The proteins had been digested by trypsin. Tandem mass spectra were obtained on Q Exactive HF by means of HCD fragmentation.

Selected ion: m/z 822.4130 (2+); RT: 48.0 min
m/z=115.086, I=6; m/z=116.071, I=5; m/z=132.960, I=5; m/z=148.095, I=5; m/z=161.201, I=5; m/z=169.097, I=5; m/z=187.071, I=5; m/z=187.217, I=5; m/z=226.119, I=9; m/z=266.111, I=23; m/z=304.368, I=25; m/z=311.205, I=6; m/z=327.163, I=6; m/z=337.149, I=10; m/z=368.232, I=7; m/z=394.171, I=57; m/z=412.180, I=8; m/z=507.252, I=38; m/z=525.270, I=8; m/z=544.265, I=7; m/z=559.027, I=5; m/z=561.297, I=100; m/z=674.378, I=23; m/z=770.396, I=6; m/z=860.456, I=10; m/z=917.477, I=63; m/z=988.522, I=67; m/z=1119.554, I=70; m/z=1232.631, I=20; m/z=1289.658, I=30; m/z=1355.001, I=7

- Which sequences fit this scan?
  EGPAGLMAGWIPTSTR (confidence 99%)

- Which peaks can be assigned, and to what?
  {"561.297": "y5", "674.378": "y6", "860.456": "y7", "917.477": "y8", "988.522": "y9", "1119.554": "y10", "1232.631": "y11", "1289.658": "y12", "187.071": "b2", "412.180": "b5", "544.265": "y5-NH3", "266.111": "b3-H2O", "337.149": "b4-H2O", "394.171": "b5-H2O", "507.252": "b6-H2O", "169.097": "internal-PA", "226.119": "internal-GPA"}

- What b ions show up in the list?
  b2 and b5.

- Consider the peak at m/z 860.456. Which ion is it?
  You are looking at y7 at m/z 860.456, which corresponds to the last 7 residues (WIPTSTR), charge 1+.